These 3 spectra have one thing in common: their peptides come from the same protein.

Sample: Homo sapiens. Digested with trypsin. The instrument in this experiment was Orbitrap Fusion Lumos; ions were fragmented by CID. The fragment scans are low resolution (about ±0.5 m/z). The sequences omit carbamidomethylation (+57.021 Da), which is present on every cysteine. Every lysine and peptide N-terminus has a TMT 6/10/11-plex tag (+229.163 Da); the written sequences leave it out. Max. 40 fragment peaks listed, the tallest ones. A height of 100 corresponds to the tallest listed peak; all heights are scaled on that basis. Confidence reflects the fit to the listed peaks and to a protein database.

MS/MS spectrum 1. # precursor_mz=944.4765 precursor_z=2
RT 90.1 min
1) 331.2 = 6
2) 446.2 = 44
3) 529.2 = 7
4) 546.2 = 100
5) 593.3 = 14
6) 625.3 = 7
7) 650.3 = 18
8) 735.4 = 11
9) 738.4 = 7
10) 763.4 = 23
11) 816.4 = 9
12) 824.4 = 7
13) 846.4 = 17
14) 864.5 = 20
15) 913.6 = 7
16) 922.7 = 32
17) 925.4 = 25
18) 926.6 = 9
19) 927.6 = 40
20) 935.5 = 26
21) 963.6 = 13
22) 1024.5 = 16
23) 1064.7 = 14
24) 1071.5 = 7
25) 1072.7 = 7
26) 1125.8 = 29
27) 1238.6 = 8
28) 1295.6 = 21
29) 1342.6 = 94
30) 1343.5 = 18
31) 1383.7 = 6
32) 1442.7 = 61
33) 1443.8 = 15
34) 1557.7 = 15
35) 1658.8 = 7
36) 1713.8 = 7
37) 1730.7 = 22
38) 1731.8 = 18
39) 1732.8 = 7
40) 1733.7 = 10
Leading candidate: TDFGLTVTYDWNAR (confidence 99%)
Annotated peaks:
b1: 331.2
b2: 446.2
y4-NH3: 529.2
y4: 546.2
b3: 593.3
b4: 650.3
a5: 735.4
b5: 763.4
y6: 824.4
b6-H2O: 846.4
b6: 864.5
y7: 925.4
y7 iso1: 926.6
b7: 963.6
y8: 1024.5
b8: 1064.7
y10: 1238.6
y11: 1295.6
b10: 1342.6
b10 iso1: 1343.5
y12: 1442.7
y12 iso1: 1443.8
y13: 1557.7
b13: 1713.8

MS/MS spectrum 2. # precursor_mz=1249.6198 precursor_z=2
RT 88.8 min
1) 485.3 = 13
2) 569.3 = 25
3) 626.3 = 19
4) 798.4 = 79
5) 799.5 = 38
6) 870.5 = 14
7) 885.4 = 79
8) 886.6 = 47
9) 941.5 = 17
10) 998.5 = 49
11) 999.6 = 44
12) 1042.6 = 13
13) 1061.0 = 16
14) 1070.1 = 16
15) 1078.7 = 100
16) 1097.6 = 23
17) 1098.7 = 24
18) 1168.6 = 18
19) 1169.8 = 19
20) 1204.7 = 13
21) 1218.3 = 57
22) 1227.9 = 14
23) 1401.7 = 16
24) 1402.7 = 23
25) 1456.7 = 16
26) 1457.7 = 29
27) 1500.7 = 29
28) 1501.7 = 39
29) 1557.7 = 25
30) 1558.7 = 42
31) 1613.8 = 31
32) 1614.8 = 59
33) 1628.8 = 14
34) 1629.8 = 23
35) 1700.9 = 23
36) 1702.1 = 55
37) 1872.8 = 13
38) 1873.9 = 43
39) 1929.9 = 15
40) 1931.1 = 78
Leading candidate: NPQGPFATCQAVLSPSEYFR (confidence 99%)
Annotated peaks:
y3: 485.3
b3: 569.3
b4: 626.3
y6: 798.4
y6 iso1: 799.5
b6: 870.5
y7: 885.4
y7 iso1: 886.6
b7: 941.5
y8: 998.5
b8: 1042.6
y9: 1097.6
y10: 1168.6
b11: 1401.7
y12: 1456.7
b12: 1500.7
y13: 1557.7
b13: 1613.8
y14: 1628.8
b14: 1700.9
y16: 1872.8
y17: 1929.9

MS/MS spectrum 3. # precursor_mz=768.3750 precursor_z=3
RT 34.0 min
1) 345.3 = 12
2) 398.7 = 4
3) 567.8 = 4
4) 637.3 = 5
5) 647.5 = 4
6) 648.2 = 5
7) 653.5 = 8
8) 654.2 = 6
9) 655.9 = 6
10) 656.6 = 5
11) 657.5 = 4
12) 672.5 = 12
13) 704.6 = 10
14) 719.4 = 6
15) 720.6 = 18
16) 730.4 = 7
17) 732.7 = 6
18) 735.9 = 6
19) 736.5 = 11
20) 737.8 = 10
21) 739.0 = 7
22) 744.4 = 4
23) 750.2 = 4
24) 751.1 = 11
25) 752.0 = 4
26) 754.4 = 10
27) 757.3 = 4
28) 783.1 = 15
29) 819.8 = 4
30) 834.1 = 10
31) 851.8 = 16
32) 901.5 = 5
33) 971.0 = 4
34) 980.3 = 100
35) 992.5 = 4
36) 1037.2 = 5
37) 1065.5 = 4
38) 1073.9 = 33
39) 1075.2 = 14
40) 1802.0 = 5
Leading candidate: DPCHGVTCRPQETCK (confidence 99%)
Annotated peaks:
b1: 345.3
b5 2+: 398.7
y3: 637.3
y8 2+: 654.2
y10 2+: 754.4
y11 2+: 783.1
b12 2+: 834.1
y12 2+: 851.8
y14-H2O 2+: 971.0
y14 2+: 980.3

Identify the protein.
IgGFc-binding protein (FCGBP, Q9Y6R7).